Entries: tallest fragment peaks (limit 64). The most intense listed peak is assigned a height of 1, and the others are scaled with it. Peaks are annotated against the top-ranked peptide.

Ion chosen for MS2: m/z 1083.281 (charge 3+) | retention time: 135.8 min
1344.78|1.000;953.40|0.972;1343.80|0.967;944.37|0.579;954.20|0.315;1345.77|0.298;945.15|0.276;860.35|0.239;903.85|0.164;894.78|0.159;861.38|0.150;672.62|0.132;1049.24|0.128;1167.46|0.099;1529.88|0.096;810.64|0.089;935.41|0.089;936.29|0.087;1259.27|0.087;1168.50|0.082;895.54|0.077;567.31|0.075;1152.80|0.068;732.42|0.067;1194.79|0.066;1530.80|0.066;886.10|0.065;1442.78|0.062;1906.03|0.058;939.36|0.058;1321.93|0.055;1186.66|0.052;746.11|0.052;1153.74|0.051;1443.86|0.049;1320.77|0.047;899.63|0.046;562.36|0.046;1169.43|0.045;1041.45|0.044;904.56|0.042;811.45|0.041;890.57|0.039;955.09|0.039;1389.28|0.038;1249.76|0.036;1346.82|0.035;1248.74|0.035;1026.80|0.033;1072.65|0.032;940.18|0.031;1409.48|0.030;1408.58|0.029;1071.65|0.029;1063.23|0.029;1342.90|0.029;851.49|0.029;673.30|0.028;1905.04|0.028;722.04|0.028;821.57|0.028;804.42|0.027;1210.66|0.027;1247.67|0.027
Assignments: y_3 +EGK[TMT6plex] 562.36 | y_5 +GL 732.42 | y_11++ 672.62 | y_12 +V 1442.78 | y_12++ 722.04 | y_13 +S 1529.88 | b_10 1152.80 | b_11 +P 1249.76 | b_13++ +QL 746.11 | b_14++ +E 810.64 | b_15++ +V 860.35 | b_16++ +S 903.85 | b_17 +V 1905.04 | b_17++ 953.40 | b_26++ 1408.58 | b_16-H2O++ 894.78 | b_17-H2O++ 944.37 | y_11 or b_25++ 1343.80 | b_10 isotope 1153.74 | y_12 isotope 1443.86 | y_13 isotope 1530.80
Candidates:
#1 GGK[TMT6plex]PGLTIQAPQLEVSVPSANIEGLEGK[TMT6plex], high, 90%
PTMs: a TMT 6/10/11-plex tag on K3 and a TMT 6/10/11-plex tag on K28
Molecular formula: C138[13C]8H245N35[15N]2O45
Bonds covered: 10 of 27
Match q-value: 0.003
Organism: Homo sapiens
Order not shown by the fragments: G1-A10, Q12-L13, P18-E23, G24-L25, G27-K28

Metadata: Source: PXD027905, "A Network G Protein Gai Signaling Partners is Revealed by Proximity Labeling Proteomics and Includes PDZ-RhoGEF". Sample source (organism): Homo sapiens. The proteins had been digested by trypsin. Fragmentation: CID; instrument: Orbitrap Fusion. Expect fragment mass errors of up to 0.5 m/z.